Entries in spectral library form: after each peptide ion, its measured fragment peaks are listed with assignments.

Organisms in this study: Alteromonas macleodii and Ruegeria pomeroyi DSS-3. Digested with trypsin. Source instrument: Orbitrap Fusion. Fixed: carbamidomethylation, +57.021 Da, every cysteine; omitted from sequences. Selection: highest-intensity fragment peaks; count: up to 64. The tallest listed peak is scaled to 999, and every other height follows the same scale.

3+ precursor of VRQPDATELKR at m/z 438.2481
peak 157.097 / 217
peak 173.092 / 52 <internal AT>
peak 175.119 / 547 <y1>
peak 197.128 / 74
peak 203.103 / 75 <internal TE-CO>
peak 208.652 / 112 <y3++>
peak 213.087 / 169 <internal PD>
peak 215.138 / 41
peak 218.637 / 66
peak 230.113 / 40
peak 231.097 / 72 <internal TE>
peak 239.150 / 290 <b2-NH3>
peak 242.185 / 43 <internal LK>
peak 256.177 / 258 <b2>
peak 264.168 / 169 <y4-H2O++>
peak 284.124 / 52 <internal PDA>
peak 286.187 / 109 <y2-NH3>
peak 298.661 / 237 <b5++>
peak 303.214 / 324 <y2>
peak 305.182 / 174
peak 311.176 / 49
peak 313.162 / 66
peak 314.692 / 47 <y5-H2O++>
peak 320.182 / 50
peak 323.698 / 196 <y5++>
peak 334.179 / 69 <b6++>
peak 350.213 / 66 <y6-H2O++>
peak 356.239 / 87 <a3>
peak 359.215 / 97 <y6++>
peak 361.700 / 45
peak 367.208 / 60 <b3-NH3>
peak 384.235 / 617 <b3>
peak 399.270 / 59 <y3-NH3>
peak 416.218 / 45
peak 416.298 / 669 <y3>
peak 426.236 / 51
peak 432.246 / 167 <p-H2O+++>
peak 434.224 / 117
peak 480.220 / 50
peak 497.246 / 142 <internal RQPD>
peak 524.331 / 75
peak 527.330 / 131 <y4-H2O>
peak 528.326 / 66
peak 545.340 / 769 <y4>
peak 547.303 / 103
peak 579.289 / 50 <b5-NH3>
peak 596.315 / 999 <b5>
peak 607.335 / 79 <y10++>
peak 628.377 / 50 <y5-H2O>
peak 639.357 / 65 <a6>
peak 646.387 / 461 <y5>
peak 648.355 / 162
peak 667.351 / 379 <b6>
peak 699.411 / 40 <y6-H2O>
peak 717.424 / 236 <y6>
peak 719.393 / 210
peak 724.373 / 54
peak 740.403 / 45 <a7>
peak 750.388 / 119 <b7-H2O>
peak 758.404 / 107
peak 768.399 / 86 <b7>
peak 776.414 / 704
peak 832.451 / 76 <y7>
peak 897.440 / 93 <b8>
Match confidence: 0.99

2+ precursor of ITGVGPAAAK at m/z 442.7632
peak 152.107 / 77
peak 155.081 / 48 <internal GP>
peak 157.097 / 21 <internal GV>
peak 159.076 / 57 <internal TG>
peak 169.097 / 43 <internal PA>
peak 169.133 / 50
peak 172.107 / 20
peak 186.123 / 31
peak 187.144 / 644 <a2>
peak 197.128 / 82 <b2-H2O>
peak 199.180 / 84
peak 215.139 / 321 <b2>
peak 218.150 / 121 <y2>
peak 226.118 / 107 <internal GPA>
peak 230.149 / 31
peak 240.134 / 90 <internal PAA>
peak 243.145 / 29
peak 252.133 / 27
peak 254.149 / 219 <b3-H2O>
peak 258.144 / 35 <internal TGV>
peak 269.160 / 65
peak 272.160 / 57 <b3>
peak 283.176 / 23
peak 289.186 / 170 <y3>
peak 297.156 / 144 <internal GPAA>
peak 311.171 / 71 <internal GVGP>
peak 315.166 / 25 <internal TGVG>
peak 323.171 / 37
peak 325.186 / 19 <internal VGPA>
peak 330.158 / 109
peak 340.198 / 62
peak 343.233 / 56
peak 351.202 / 33
peak 354.176 / 27
peak 354.213 / 31
peak 360.224 / 30 <y4>
peak 368.191 / 123
peak 377.217 / 21 <y9-H2O++>
peak 382.207 / 36
peak 408.223 / 28
peak 425.256 / 74
peak 435.234 / 51
peak 439.268 / 27
peak 447.231 / 79
peak 453.245 / 102
peak 457.276 / 264 <y5>
peak 465.244 / 37
peak 479.260 / 25
peak 496.288 / 87
peak 506.272 / 71
peak 514.298 / 768 <y6>
peak 524.282 / 60
peak 536.282 / 61
peak 554.292 / 25
peak 562.256 / 82
peak 607.320 / 37
peak 613.365 / 140 <y7>
peak 625.329 / 23
peak 635.350 / 30
peak 659.309 / 178
peak 670.387 / 999 <y8>
peak 753.424 / 52 <y9-H2O>
peak 771.434 / 696 <y9>
peak 781.417 / 53
Match confidence: 0.99